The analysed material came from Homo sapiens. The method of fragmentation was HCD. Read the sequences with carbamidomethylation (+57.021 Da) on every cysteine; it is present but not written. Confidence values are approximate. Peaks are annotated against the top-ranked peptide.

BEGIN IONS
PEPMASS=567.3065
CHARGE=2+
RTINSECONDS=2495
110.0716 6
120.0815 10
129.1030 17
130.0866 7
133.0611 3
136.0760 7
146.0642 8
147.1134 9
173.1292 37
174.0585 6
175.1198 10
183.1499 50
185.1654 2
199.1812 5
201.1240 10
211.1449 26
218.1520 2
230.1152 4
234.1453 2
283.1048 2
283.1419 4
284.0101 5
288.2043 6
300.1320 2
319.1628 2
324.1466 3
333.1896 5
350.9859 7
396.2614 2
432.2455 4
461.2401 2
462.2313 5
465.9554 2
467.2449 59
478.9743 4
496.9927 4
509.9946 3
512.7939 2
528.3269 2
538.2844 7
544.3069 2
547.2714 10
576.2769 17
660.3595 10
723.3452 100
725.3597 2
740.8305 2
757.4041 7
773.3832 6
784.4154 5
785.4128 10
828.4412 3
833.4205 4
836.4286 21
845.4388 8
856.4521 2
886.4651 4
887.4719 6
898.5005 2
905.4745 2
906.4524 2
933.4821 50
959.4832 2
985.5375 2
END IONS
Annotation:
175.1198 y1
333.1896 y3
462.2313 y4
576.2769 y5
723.3452 y6
836.4286 y7
933.4821 y8
467.2449 y8^2
201.1240 b2
959.4832 b9
173.1292 a2
183.1499 int(IP-CO)
211.1449 int(IP)
120.0815 imm F
Putative peptide: SIPIFNETGR, 99%
Mods: none
Molecular formula: C50H80N14O16
Mass error: +9.5 ppm
Bonds covered: 7 of 9
Order taken from the database: S1-I2, T8-G9